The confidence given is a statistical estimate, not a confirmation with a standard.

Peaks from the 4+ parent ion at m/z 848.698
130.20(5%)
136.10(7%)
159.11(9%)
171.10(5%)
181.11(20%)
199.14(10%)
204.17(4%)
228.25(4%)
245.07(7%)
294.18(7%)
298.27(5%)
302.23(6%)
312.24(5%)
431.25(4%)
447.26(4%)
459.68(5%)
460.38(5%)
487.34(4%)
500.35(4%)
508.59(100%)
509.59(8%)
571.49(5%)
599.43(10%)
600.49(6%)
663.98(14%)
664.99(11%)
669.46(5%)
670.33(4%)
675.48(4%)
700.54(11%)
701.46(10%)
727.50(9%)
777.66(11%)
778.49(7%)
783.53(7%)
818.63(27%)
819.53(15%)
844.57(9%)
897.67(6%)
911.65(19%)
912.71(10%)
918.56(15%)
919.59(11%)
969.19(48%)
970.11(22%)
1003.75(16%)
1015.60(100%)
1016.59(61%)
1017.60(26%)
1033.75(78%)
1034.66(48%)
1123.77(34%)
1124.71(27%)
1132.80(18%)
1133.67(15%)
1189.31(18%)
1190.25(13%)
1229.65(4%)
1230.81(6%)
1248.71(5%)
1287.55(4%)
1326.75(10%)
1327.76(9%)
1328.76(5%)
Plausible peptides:
  LRTEVKPMMSLDYAWDEPTLPPFITLTVK, fairly high, 90%
Elemental formula: C157H247N35O44S2
Theoretical neutral mass: 3390.7608 Da
Bond coverage: 12 of 28
Observed mass: 3390.763 Da
Order not shown by the fragments: L1-E4, P7-A14, P22-T25, L26-K29
Assignments:
130.20: y1-17
136.10: immonium Y
159.11: immonium W
228.25: y2-18
460.38: y4
500.35: b4
508.59: y9(2+)
599.43: b5
663.98: y12(2+)
727.50: b6
818.63: b14(2+)
844.57: precursor-18(4+)
911.65: b15(2+)
918.56: y8
969.19: b16(2+)
1015.60: y9
1016.59: y9 iso1
1033.75: b17(2+)
1123.77: b19-18(2+)
1132.80: b19(2+)
1189.31: b20(2+)
1229.65: y11
1326.75: y12
1327.76: y12 iso1

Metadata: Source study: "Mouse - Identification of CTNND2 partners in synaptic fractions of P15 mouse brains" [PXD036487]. The sample was sourced from Mus musculus. Recorded for this sample: strain: Swiss; material: brain synaptic membrane fraction; time: postnatal day 15. Proteins were subjected to digestion with trypsin. Fragmentation by HCD; spectra measured on Orbitrap Fusion. The fragment scans are low resolution (about ±0.5 m/z).